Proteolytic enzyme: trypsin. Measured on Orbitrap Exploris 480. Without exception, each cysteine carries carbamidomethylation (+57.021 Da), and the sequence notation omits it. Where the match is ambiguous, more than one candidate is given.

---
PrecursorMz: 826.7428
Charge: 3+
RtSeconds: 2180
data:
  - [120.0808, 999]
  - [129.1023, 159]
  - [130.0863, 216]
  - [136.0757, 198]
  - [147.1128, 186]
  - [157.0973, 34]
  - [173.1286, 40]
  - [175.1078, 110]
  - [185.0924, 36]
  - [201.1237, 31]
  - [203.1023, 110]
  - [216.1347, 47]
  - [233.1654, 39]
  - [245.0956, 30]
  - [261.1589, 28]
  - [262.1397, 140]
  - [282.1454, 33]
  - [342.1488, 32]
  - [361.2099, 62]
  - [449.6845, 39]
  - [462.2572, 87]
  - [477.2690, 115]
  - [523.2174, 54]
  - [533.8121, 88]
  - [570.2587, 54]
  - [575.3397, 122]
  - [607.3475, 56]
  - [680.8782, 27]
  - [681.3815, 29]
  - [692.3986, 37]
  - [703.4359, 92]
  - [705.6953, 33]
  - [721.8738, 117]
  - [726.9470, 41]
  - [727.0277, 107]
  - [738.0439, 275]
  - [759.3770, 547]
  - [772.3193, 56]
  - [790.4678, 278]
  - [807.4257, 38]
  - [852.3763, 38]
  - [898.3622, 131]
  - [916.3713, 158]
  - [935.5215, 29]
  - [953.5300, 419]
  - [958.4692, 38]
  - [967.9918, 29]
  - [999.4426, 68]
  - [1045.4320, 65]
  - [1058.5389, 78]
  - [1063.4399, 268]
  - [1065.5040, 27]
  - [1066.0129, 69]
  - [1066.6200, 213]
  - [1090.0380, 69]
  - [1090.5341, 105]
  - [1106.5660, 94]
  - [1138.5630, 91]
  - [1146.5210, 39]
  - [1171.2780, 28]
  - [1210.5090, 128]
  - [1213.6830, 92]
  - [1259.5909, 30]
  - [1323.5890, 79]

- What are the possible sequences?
  TTPPM(ox)LDSDGSFFLYSKLTVDK
Certainty: 0.98
Other contenders: nothing close

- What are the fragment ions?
  imm(F) (120.0808), y20 3+ (759.3770), y8 (953.5300), y7 (790.4678), y1-NH3 (130.0863), y9 (1066.6200), imm(Y) (136.0757), y1 (147.1128), y1-H2O (129.1023), y2 (262.1397), y5 (575.3397), y8 2+ (477.2690), a2 (175.1078), b2 (203.1023), y19 3+ (727.0277), y19 2+ M+1 (1090.5341), y20-CH4SO 2+ (1106.5660), y6 (703.4359), y10 (1213.6830), y20 2+ (1138.5630), y9 2+ (533.8121), y4 (462.2572), y19 2+ (1090.0380), y3 (361.2099), y10 2+ (607.3475), internal-PPM(ox)LD (570.2587), internal-SK (216.1347), internal-TV-CO (173.1286), internal-FL-CO (233.1654), b2-H2O (185.0924), b3-H2O (282.1454), internal-PPM(ox) (342.1488), internal-TV (201.1237), internal-PM(ox) (245.0956), y11 2+ M+1 (681.3815), y8-H2O (935.5215), y17 2+ (967.9918), internal-FL (261.1589), y11 2+ (680.8782)